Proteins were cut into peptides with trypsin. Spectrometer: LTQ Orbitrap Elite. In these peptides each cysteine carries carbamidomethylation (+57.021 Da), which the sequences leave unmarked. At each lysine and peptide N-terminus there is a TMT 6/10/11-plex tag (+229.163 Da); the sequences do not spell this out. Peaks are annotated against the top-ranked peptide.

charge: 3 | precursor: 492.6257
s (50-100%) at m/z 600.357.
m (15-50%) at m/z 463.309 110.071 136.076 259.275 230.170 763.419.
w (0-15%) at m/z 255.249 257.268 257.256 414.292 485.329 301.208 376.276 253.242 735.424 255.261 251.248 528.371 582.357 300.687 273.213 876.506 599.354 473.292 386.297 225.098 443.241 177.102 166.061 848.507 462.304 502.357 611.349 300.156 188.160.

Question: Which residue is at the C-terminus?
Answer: K, lysine.

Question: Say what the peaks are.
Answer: 376.28 [y1 +K] | 463.31 [y2 +S] | 300.69 [y3²⁺ +H] | 301.21 [b1 +A] | 414.29 [b2 +L] | 485.33 [b3 +A] | 600.36 [b4 +D] | 763.42 [b5 +Y] | 876.51 [b6 +I] | 582.36 [y3-H2O] | 273.21 [a1] | 386.30 [a2] | 735.42 [a5] | 848.51 [a6] | 225.10 [internal-HS] | 300.16 [internal-LAD] | 110.07 [immonium H] | 136.08 [immonium Y] | 230.17 [cleaved tag]

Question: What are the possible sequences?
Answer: ALADYIHSK - 99%